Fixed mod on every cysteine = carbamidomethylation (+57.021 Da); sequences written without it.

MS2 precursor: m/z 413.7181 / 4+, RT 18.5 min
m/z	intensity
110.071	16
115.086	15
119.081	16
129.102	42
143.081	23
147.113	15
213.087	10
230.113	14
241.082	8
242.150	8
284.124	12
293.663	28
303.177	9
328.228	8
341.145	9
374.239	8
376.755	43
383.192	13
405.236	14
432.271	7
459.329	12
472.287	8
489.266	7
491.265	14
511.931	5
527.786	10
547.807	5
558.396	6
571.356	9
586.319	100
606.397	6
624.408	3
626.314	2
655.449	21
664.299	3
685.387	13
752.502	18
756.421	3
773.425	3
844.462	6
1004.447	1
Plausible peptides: {"TQNDVLHAENVKAGR": "highly likely, 90%"}
Mods: none | Molecular formula: C68H114N24O24 | Monoisotopic mass: 1650.8438 Da | Error: -0.3 ppm | Share of listed intensity explained: 14% | From protein: Radixin (RDX, P35241) | Observed mass: 1650.843 Da | Order not shown by the fragments: T1-Q2, N3-V5, E9-K12, A13-R15
Fragment ions:
110.07 imm(H)
213.09 b2-NH3
230.11 b2
303.18 y3
491.27 y9(2+)
547.81 y10(2+)
773.43 y7
844.46 y8

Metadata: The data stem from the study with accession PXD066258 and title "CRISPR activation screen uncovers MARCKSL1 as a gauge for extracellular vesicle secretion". Organism: Homo sapiens. Protease for the digest: trypsin. For these spectra the fragmentation method was HCD.